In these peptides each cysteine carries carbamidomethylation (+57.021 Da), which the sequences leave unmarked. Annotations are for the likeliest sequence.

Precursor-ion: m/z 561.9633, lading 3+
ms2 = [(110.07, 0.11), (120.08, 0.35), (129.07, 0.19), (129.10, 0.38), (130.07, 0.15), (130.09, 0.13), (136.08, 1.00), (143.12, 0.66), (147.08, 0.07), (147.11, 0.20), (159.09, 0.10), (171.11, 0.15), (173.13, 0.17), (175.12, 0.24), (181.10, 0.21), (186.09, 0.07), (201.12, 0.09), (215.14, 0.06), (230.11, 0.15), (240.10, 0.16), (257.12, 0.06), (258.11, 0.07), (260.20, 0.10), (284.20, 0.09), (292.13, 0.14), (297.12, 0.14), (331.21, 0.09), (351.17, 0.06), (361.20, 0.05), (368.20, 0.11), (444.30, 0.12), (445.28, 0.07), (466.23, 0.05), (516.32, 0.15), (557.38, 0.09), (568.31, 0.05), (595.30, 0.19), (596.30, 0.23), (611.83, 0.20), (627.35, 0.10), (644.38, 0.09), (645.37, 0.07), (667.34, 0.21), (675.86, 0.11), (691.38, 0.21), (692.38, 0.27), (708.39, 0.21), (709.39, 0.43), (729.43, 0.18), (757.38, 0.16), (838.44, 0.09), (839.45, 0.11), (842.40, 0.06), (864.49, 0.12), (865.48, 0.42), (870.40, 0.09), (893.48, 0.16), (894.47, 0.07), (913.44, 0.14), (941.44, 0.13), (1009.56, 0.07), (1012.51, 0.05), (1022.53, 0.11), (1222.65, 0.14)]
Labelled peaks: y1 147.11, y2 260.20, y4 445.28, y5 516.32, y6 644.38, y10 1022.53, y11²⁺ 568.31, y12 1222.65, y12²⁺ 611.83, y13²⁺ 675.86, y14²⁺ 757.38, b2 171.11, b8 870.40, b9 941.44, y1-H2O 129.10, y1-NH3 130.09, y6-NH3 627.35, y13-NH3²⁺ 667.34, a2 143.12, a8 842.40, a9 913.44, internal QAG 257.12, imm(Y) 136.08
Peptide matches:
* GIYQSLEGAVQAGQLK plus a sodium ion in place of a proton (+21.982 Da), site not determined: 0.90
Protein: Plectin (PLEC, Q15149); Residues: 478-493; Taxon: Homo sapiens; Neutral mass: 1682.868 Da

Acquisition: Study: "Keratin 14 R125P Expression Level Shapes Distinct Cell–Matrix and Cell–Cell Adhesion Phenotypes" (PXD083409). Biological source: Homo sapiens. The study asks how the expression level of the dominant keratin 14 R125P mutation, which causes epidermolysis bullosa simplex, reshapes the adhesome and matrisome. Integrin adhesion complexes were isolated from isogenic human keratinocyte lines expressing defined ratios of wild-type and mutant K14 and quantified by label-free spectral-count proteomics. Digestion: trypsin. Spectra from Q Exactive HF.